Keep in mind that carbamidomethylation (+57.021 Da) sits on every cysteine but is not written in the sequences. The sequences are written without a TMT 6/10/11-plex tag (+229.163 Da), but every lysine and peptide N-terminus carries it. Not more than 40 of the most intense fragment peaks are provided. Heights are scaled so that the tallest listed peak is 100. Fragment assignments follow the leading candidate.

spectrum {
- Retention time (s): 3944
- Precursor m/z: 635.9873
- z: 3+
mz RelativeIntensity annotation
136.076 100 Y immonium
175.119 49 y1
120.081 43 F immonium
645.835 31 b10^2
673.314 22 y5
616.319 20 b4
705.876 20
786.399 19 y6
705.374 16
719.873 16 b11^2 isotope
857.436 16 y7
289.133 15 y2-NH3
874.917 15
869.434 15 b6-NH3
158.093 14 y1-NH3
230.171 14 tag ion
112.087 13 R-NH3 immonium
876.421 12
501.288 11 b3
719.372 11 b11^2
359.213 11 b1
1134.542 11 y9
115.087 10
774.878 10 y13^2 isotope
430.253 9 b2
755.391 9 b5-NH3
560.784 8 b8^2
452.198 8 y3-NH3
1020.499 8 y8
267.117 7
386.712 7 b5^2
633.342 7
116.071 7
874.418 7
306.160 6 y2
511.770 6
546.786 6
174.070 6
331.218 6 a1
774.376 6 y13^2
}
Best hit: EAADRNYALGFYMR, probability 99%
PTMs: only the fixed ones; Elemental formula: C82[13C]4H129N22[15N]O24S; Matched intensity: 81%; Cleavages seen: 13 of 13; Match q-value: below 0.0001; Measured neutral mass: 1904.940 Da

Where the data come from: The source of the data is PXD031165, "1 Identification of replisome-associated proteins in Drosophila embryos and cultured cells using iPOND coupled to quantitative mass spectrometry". The sample under study is from Drosophila melanogaster. Conditions of this sample: extract: iPOND streptavidin pull-down of EdU-labelled nascent chromatin; multiplexed conditions: EdU pulse and thymidine chase replicates. Digestion of the proteins employed trypsin. Fragmentation was done with HCD.